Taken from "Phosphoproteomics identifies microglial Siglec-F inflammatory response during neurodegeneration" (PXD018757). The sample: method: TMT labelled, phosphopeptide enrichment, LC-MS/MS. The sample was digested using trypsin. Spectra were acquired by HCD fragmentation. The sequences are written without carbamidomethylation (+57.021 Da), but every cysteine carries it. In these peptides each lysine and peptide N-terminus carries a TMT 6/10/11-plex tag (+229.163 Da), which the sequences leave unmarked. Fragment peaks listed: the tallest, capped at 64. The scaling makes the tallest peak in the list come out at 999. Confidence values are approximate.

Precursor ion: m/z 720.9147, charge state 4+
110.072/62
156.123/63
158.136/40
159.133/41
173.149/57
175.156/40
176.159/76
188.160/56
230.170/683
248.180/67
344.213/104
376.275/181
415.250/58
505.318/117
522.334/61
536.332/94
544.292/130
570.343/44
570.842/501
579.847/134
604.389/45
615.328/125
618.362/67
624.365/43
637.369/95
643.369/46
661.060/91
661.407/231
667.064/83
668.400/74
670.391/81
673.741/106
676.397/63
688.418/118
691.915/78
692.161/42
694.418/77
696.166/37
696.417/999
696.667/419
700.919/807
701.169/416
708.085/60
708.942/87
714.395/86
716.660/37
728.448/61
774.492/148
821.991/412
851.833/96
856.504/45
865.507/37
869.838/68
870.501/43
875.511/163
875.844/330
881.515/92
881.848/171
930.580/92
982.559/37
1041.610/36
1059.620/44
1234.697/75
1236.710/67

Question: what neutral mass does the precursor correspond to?
The m/z less the proton mass (1.00728), all multiplied by 4, is 2879.630 Da.

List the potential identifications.
- NAEAVKS(ph)PEKEGVLGVEK (confident)

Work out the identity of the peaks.
230.170 whole tag; 344.213 b1; 376.275 y1; 415.250 b2; 505.318 y2; 536.332 b6 2+; 544.292 b3; 570.842 b7-H3PO4 2+; 604.389 y3; 615.328 b4; 661.407 y4; 696.417 prec-H3PO4 4+; 696.667 prec-H3PO4 4+ M+1; 708.942 y9 2+; 714.395 b5; 716.660 prec-NH3 4+; 774.492 y5; 821.991 y11 2+; 856.504 y12-H3PO4 2+; 930.580 y7; 1041.610 y8-H2O; 1059.620 y8

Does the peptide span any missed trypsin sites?
2 skipped, after K6 and K10.

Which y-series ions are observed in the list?
y1, y2, y3, y4, y5, y7, y8, y9 and y11.